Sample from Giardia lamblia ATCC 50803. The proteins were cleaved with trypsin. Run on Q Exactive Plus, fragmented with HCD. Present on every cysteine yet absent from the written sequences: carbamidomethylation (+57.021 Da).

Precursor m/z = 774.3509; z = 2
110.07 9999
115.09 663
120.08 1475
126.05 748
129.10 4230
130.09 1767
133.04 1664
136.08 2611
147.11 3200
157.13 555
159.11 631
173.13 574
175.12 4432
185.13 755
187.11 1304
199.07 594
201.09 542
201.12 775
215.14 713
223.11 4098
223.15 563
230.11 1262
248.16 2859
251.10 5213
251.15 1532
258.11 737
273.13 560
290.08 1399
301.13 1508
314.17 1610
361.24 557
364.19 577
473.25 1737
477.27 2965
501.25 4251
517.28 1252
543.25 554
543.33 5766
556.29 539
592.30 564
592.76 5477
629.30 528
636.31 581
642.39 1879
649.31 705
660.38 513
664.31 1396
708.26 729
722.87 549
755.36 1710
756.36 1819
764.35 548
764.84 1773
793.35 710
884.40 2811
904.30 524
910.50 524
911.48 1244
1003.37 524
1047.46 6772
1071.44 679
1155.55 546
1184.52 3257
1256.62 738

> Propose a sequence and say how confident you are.
  SYIHYEYDTQTK, 0.99

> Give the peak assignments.
147.11: y1 +K, 248.16: y2 +T, 477.27: y4 +TQ, 592.30: y5 +D, 755.36: y6 +Y, 884.40: y7 +E, 1047.46: y8 +Y, 1184.52: y9 +H, 592.76: y9²⁺, 649.31: y10²⁺ +I, 251.10: b2 +SY, 364.19: b3 +I, 501.25: b4 +H, 664.31: b5 +Y, 793.35: b6 +E, 1071.44: b8 +YD, 129.10: y1-H2O, 130.09: y1-NH3, 223.11: a2, 473.25: a4, 223.15: internal-IH-CO, 230.11: internal-TQ, 251.15: internal-IH, 273.13: internal-HY-CO, 301.13: internal-HY, 110.07: imm H, 136.08: imm Y

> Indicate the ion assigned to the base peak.
m/z 110.07 is assigned as imm H, that is, the immonium ion of histidine.

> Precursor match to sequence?
Since the calculated m/z is 774.3543, the error works out to -4.4 ppm.

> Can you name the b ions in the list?
b2, b3, b4, b5, b6 and b8.